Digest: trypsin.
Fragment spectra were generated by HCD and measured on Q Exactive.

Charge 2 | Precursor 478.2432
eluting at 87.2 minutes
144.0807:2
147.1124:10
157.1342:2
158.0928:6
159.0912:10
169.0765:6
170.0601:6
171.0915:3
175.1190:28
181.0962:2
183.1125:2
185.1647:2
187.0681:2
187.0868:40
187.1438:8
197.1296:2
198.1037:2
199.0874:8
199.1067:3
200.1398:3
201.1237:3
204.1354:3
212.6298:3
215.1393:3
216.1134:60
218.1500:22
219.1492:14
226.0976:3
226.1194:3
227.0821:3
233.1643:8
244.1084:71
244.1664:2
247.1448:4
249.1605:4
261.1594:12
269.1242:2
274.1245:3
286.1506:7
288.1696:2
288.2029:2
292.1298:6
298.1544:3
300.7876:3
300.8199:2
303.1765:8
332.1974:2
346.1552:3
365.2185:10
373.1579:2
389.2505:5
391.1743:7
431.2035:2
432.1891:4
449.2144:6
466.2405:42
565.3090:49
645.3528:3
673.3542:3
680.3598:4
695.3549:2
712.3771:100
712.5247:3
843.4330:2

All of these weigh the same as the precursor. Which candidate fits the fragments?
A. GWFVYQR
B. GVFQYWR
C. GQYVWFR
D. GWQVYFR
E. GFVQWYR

Option A: GWFVYQR. b and y ions matched: 7 for A, 1 for B, 1 for C, 3 for D and 1 for E.

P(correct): 99%
Annotated peaks:
- y1-NH3, 158.0928
- immonium W, 159.0912
- y1, 175.1190
- a2, 216.1134
- internal FV-CO, 219.1492
- b2-H2O, 226.0976
- b2, 244.1084
- internal FV, 247.1448
- y2-NH3, 286.1506
- internal YQ, 292.1298
- y2, 303.1765
- b3, 391.1743
- y3-NH3, 449.2144
- y3, 466.2405
- y4, 565.3090
- y5-NH3, 695.3549
- y5, 712.3771